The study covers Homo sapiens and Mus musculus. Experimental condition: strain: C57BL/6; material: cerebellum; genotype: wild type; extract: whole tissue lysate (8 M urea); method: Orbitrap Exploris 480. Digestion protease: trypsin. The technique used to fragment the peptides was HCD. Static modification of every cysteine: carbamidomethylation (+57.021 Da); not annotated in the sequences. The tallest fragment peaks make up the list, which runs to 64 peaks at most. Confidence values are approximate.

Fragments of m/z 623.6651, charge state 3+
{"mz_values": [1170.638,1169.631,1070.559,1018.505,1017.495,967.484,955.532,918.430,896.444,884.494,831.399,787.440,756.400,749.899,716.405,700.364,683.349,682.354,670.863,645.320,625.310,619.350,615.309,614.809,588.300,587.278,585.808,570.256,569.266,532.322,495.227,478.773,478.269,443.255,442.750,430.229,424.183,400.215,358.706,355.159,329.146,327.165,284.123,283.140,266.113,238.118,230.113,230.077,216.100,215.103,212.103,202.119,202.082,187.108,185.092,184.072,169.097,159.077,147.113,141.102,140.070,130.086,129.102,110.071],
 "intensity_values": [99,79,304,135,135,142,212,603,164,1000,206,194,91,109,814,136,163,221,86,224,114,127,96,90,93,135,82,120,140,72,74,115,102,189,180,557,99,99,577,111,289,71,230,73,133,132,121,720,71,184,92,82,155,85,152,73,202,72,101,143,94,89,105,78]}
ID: QTAASAGLVDAPAPSAASRK [secure]
Precursor mass error: -0.9 ppm | Intensity explained: 59% | Backbone bonds with an ion: 11 of 19 | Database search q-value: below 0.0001 | Source protein: Synapsin-2 (Syn2, Q64332) | Position in protein: 94-113 | Taxon: Mus musculus
Peak assignments: y1-H2O 129.102, y1-NH3 130.086, int. AP-CO 141.102, y1 147.113, int. AS 159.077, int. AP 169.097, int. PS 185.092, int. VD-CO 187.108, a2 202.119, b2-H2O 212.103, int. VD 215.103, b2 230.113, b3-H2O 283.140, b3-NH3 284.123, int. APSA 327.165, b4-NH3 355.159, y7 2+ 358.706, y9 2+ 442.750, y9 2+ 13C 443.255, y10 2+ 478.269, y10 2+ 13C 478.773, y5 532.322, b7-H2O 569.266, b7-NH3 570.256, b7 587.278, y6 619.350, b8-H2O 682.354, b8 700.364, y7 716.405, y8 787.440, y9 884.494, b10-H2O 896.444, y10 955.532, b11-H2O 967.484, y11 1070.559, y12 1169.631, y12 13C 1170.638
Likely interfering peptide: NDVSWSQPGEK (2+, m/z 623.79): b2 230.077, b3 329.146, y4 430.229, y6 645.320, y7 831.399, y8 918.430, y9 1017.495